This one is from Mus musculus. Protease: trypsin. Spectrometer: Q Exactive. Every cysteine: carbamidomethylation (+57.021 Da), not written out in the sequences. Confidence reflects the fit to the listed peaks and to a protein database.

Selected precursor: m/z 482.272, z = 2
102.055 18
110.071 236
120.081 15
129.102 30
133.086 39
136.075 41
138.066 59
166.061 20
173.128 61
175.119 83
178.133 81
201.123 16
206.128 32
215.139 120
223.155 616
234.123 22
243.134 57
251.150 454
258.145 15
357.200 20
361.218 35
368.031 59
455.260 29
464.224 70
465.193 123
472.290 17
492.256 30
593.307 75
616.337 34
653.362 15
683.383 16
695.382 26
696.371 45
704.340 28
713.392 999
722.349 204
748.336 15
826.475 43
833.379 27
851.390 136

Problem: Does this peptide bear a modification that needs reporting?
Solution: No modification to report.

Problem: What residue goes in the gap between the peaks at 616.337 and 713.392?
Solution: The observed gap, 97.055, agrees with the residue mass of proline (P), 97.053.

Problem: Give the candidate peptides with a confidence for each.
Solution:
  HLPGSPSIR 99%

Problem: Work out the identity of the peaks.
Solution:
mz,ion
713.392,y7
223.155,a2
251.150,b2
110.071,H immonium
175.119,y1
173.128,int. SI-CO
696.371,y7-NH3
826.475,y8
616.337,y6
492.256,b5
455.260,y4-NH3
695.382,y7-H2O
357.200,y7^2+
472.290,y4
201.123,int. SI

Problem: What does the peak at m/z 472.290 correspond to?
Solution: Assignment for m/z 472.290: y4, i.e. the last 4 residues (PSIR), charge 1+.

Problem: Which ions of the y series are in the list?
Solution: y1, y4, y6, y7 and y8.